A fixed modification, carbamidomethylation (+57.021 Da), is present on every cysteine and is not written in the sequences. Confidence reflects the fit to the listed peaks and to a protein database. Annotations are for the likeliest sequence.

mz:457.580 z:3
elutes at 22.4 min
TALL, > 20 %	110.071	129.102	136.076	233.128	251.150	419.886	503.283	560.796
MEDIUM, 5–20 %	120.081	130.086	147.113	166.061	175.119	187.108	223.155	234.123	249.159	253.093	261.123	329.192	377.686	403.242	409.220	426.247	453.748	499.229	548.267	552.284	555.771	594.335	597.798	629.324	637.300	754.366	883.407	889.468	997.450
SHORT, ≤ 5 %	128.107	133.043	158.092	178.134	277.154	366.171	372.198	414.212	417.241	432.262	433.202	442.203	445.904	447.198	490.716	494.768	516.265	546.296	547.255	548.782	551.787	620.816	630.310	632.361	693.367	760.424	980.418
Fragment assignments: 175.119 -> y(1) | 546.296 -> y(5) | 693.367 -> y(6) | 453.748 -> y(8)²⁺ | 503.283 -> y(9)²⁺ | 560.796 -> y(10)²⁺ | 629.324 -> y(11)²⁺ | 419.886 -> y(11)³⁺ | 251.150 -> b(2) | 233.128 -> b(4)²⁺ | 158.092 -> y(1)-NH3 | 889.468 -> y(8)-NH3 | 494.768 -> y(9)-NH3²⁺ | 551.787 -> y(10)-H2O²⁺ | 552.284 -> y(10)-NH3²⁺ | 620.816 -> y(11)-NH3²⁺ | 223.155 -> a(2) | 253.093 -> int. HD | 110.071 -> imm(H) | 120.081 -> imm(F)
Possible sequences:
1) LHDVGRFNGSLR, very strong
Calculated monoisotopic mass: 1369.7215 Da
Matched intensity: 54%
Bond coverage: 7 of 11
Order not shown by the fragments: G5-R6, N8-L11

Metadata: Sample conditions: run type: standard. Ion dissociation was performed by HCD. Material: synthetic peptides.